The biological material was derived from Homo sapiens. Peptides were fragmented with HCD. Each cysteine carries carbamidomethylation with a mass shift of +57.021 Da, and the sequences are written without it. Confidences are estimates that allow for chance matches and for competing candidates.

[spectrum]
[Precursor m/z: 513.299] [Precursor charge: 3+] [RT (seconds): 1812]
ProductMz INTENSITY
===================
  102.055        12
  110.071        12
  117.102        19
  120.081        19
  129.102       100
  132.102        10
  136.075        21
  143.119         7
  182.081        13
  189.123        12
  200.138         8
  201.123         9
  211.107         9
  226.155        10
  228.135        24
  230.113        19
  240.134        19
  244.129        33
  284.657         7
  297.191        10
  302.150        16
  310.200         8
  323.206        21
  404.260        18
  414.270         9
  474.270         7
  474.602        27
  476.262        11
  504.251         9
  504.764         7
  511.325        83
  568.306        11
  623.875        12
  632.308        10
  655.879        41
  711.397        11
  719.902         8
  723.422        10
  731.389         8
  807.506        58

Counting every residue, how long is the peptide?
The peptide is 14 residues long.

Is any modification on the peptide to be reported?
Yes, record oxidation on M5.

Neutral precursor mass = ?
Computed: 1536.875 Da. Method: (m/z − 1.00728) × 3.

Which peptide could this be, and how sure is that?
1) VQKEM(+15.99)VPAKPPKGL, 99%

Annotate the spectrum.
102.06 E immonium, 132.10 y(1)+, 189.12 y(2)+, 200.14 a(2)+, 211.11 b(2)-NH3+, 226.16 int. KP, 228.14 b(2)+, 297.19 int. PAK, 323.21 int. KPP, 404.26 y(8)++, 414.27 y(4)+, 504.25 int. KEM(+15.99)V, 511.33 y(5)+, 568.31 b(5)-CH4SO+, 632.31 b(5)+, 655.88 y(12)++, 711.40 y(13)-NH3++, 719.90 y(13)++, 731.39 b(6)+, 807.51 y(8)+

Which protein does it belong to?
2-hydroxyacyl-CoA lyase 2 (ILVBL, A1L0T0), residues 219 to 232.